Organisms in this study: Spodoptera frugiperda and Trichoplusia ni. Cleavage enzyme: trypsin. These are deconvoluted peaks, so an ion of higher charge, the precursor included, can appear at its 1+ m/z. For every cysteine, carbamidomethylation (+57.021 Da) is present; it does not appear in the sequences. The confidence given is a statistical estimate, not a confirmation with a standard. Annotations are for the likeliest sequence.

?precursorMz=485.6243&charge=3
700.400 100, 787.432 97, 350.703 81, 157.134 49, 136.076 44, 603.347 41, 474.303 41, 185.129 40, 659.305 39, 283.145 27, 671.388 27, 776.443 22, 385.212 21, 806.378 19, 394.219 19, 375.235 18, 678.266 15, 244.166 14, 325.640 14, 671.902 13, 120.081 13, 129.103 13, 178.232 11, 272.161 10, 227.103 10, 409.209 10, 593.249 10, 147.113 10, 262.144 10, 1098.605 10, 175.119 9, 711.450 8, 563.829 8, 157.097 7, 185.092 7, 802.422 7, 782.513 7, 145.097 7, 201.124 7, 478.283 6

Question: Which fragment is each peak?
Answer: 147.113 -> y1; 244.166 -> y2; 563.829 -> y9^2; 671.388 -> y11^2; 201.124 -> b2; 700.400 -> b6; 350.703 -> b6^2; 1098.605 -> b9; 129.103 -> y1-H2O

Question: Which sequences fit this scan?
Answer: ISKEELLREIPK
ID confidence: 99%
Other contenders: none

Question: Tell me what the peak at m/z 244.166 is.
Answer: The ion at m/z 244.166 is y2, corresponding to the last 2 residues (PK), charge 1+.

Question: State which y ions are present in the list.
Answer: y1, y2, y9 and y11.

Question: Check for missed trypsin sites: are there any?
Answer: 2 missed: after K3 and R8.